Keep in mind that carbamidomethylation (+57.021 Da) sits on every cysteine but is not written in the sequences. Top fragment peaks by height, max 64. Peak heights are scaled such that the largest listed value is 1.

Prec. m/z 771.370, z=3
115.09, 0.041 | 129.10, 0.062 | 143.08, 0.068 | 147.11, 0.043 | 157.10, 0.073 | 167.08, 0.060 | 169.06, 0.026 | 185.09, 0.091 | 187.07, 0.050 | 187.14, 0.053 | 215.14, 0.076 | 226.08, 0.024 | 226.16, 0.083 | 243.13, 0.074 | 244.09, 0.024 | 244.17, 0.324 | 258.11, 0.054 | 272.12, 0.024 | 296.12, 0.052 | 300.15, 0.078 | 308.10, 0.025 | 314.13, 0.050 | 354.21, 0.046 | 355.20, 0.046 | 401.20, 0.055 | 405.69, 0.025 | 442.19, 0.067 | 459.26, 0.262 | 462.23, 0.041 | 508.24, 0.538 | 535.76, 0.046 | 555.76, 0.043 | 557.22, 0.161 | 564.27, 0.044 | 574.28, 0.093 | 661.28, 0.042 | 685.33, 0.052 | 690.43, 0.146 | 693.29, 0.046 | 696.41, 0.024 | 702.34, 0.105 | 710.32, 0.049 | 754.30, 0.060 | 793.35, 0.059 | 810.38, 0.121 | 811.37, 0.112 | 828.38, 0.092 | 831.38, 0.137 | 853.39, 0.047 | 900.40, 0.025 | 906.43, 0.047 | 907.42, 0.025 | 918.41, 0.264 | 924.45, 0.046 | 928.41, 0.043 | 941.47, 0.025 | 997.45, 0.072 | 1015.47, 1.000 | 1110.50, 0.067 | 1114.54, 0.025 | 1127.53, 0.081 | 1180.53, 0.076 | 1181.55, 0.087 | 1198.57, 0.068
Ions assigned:
- 147.11: y1
- 244.17: y2
- 459.26: y4
- 574.28: y5
- 702.34: y6
- 831.38: y7
- 918.41: y8
- 1015.47: y9
- 508.24: y9^2
- 1114.54: y10
- 143.08: b2
- 272.12: b3
- 828.38: b9
- 941.47: b10
- 1127.53: b12
- 1198.57: b13
- 129.10: y1-H2O
- 226.16: y2-H2O
- 354.21: y3-H2O
- 355.20: y3-NH3
- 900.40: y8-H2O
- 997.45: y9-H2O
- 710.32: b8-NH3
- 810.38: b9-H2O
- 924.45: b10-NH3
- 1110.50: b12-NH3
- 1181.55: b13-NH3
- 115.09: a2
- 157.10: int. PS-CO
- 167.08: int. PS-H2O
- 169.06: int. EG-H2O
- 185.09: int. PS
- 187.07: int. EG
- 187.14: int. LT-CO
- 215.14: int. LT
- 226.08: int. EN-H2O
- 243.13: int. LE
- 244.09: int. EN
- 258.11: int. EQ
- 296.12: int. PSE-H2O
- 300.15: int. LEG
- 314.13: int. PSE
- 401.20: int. TLEG
- 442.19: int. PSEQ
- 557.22: int. PSEQD
What it could be: {"AAENGNGLTLEGAVPSEQDSQPK": "99%"}
Formula: C95H154N28O39
Calculated mass: 2311.0928 Da
Backbone bonds with an ion: 14 of 22
Organism: Homo sapiens

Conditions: The specimen is from Homo sapiens. Proteolysis: trypsin. Fragmentation used: HCD.